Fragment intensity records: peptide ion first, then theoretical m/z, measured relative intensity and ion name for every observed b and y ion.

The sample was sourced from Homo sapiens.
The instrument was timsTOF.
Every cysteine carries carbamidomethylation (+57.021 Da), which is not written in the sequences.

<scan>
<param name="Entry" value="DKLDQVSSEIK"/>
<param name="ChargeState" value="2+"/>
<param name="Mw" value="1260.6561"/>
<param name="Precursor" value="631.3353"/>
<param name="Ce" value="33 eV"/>
<mass>244.13 260.20 357.21 472.24 476.27 563.30 600.30 662.37 699.37 786.40 790.43 873.43 905.46 1002.47 1018.54</mass>
<ab>41 100 49 25 55 23 37 23 27 35 81 27 24 19 64</ab>
<annotation>"b2" "y2" "b3" "b4" "y4" "y5" "b5" "y6" "b6" "b7" "y7" "b8" "y8" "b9" "y9"</annotation>
</scan>

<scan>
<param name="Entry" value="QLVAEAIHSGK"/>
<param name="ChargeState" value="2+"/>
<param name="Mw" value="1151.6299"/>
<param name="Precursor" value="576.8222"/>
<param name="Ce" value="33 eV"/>
<mass>242.15 291.17 341.22 428.23 541.30 541.31 612.34 612.35 741.39 812.43 911.49 949.51 1006.53 1024.58</mass>
<ab>43 36 39 51 16 45 31 94 53 100 44 29 25 27</ab>
<annotation>"b2" "y3" "b3" "y4" "b5" "y5" "b6" "y6" "y7" "y8" "y9" "b9" "b10" "y10"</annotation>
</scan>

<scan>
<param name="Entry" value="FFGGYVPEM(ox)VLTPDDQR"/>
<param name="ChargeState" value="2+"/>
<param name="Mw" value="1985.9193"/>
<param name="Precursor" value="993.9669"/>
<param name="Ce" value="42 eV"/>
<mass>418.20 533.23 572.25 630.28 671.32 731.33 768.37 844.42 897.41 943.48 1090.52 1316.62 1357.65 1415.68</mass>
<ab>41 31 36 33 100 48 56 20 22 56 35 35 16 16</ab>
<annotation>"y3" "y4" "b5" "y5" "b6" "y6" "b7" "y7" "b8" "y8" "y9" "y11" "b12" "y12"</annotation>
</scan>

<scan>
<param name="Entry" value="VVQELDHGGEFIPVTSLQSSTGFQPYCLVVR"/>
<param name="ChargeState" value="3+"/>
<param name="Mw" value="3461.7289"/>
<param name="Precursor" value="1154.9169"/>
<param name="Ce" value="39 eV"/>
<mass>274.19 373.26 646.37 662.83 809.43 811.41 854.93 878.44 906.49 971.99 1019.02 1034.55 1062.53 1070.05 1141.57 1181.61 1211.57 1215.10 1238.64 1279.13 1324.65 1339.68 1426.71 1513.75 1644.82</mass>
<ab>43 43 45 58 38 62 72 34 100 63 37 75 20 22 47 27 34 17 39 39 41 30 40 18 21</ab>
<annotation>"y2" "y3" "y5" "b12 2+" "y6" "b15 2+" "b16 2+" "b8" "y7" "y17 2+" "b19 2+" "y8" "b20 2+" "y19 2+" "b22 2+" "y9" "b11" "b23 2+" "y10" "b24 2+" "b12" "y11" "y12" "y13" "b30 2+"</annotation>
</scan>

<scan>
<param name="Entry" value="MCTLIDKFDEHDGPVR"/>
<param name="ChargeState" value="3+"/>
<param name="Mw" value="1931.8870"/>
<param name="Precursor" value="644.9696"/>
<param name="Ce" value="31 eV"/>
<mass>292.08 340.68 371.24 393.13 405.20 428.26 506.21 536.25 543.29 600.29 619.29 657.81 680.35 695.81 714.35 734.32 753.32 770.89 809.39 821.42 901.43 924.42 1071.49 1124.51 1199.58 1253.55 1314.61 1427.69</mass>
<ab>15 35 20 37 8 33 27 17 38 19 13 17 19 13 100 22 17 19 6 65 22 15 14 27 14 9 21 7</ab>
<annotation>"b2" "y6 2+" "y3" "b3" "y7 2+" "y4" "b4" "y9 2+" "y5" "y10 2+" "b5" "y11 2+" "y6" "b11 2+" "y12 2+" "b6" "b12 2+" "y13 2+" "y7" "y14 2+" "y15 2+" "y8" "y9" "b9" "y10" "b10" "y11" "y12"</annotation>
</scan>

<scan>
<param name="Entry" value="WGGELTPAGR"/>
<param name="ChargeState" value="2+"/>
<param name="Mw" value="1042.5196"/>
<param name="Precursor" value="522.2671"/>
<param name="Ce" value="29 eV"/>
<mass>232.14 301.13 303.18 400.23 430.17 501.28 543.26 614.36 644.30 743.40 800.43 812.39 857.45</mass>
<ab>34 18 36 100 28 68 19 30 13 20 33 12 59</ab>
<annotation>"y2" "b3" "y3" "y4" "b4" "y5" "b5" "y6" "b6" "y7" "y8" "b8" "y9"</annotation>
</scan>

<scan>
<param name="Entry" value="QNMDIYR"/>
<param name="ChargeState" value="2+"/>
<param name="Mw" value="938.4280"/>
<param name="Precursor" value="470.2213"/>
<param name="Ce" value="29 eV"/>
<mass>338.18 451.27 566.29 602.26 697.33 811.38</mass>
<ab>50 97 100 58 84 65</ab>
<annotation>"y2" "y3" "y4" "b5" "y5" "y6"</annotation>
</scan>